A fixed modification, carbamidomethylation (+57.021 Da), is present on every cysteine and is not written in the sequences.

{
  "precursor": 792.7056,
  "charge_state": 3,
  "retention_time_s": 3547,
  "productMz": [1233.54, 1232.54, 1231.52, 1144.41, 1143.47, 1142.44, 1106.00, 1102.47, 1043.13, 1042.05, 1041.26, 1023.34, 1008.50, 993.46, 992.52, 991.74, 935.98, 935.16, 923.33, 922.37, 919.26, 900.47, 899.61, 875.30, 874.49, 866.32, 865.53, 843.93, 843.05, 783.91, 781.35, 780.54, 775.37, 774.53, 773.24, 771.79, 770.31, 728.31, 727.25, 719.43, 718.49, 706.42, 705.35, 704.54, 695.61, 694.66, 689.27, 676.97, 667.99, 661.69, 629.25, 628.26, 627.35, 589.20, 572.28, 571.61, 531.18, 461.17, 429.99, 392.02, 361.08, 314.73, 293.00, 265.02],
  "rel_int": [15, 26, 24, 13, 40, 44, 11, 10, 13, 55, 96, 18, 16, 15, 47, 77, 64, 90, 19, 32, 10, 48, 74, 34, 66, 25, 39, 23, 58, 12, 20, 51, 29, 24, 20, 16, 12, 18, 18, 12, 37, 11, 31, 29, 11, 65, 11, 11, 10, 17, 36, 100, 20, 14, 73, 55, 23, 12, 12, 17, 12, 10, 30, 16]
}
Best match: KDLYAN[Deamidated]NVMSGGTTMYPGIADR picked at isotope +1
P(correct): 0.20
Lower-ranked matches: KDLYANN[Deamidated]VMSGGTTMYPGIADR picked at isotope +1 [0.15]
Observed mass: 2375.095 Da (M+1 peak)
Fragment annotation (top candidate): 314.73 y6²⁺ | 361.08 y3 | 531.18 y5 | 628.26 y6 | 629.25 y6 isotope | 667.99 b13-H2O²⁺ | 676.97 b13²⁺ | 689.27 b6-NH3 | 718.49 b14-H2O²⁺ | 727.25 b14²⁺ | 783.91 b15-H2O²⁺ | 865.53 b16-H2O²⁺ | 874.49 b16²⁺ | 922.37 y8 | 923.33 y8 isotope | 1023.34 y9

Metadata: Protein digestion was performed with trypsin. The technique used to fragment the peptides was CID. Fragment tolerance: 0.5 m/z.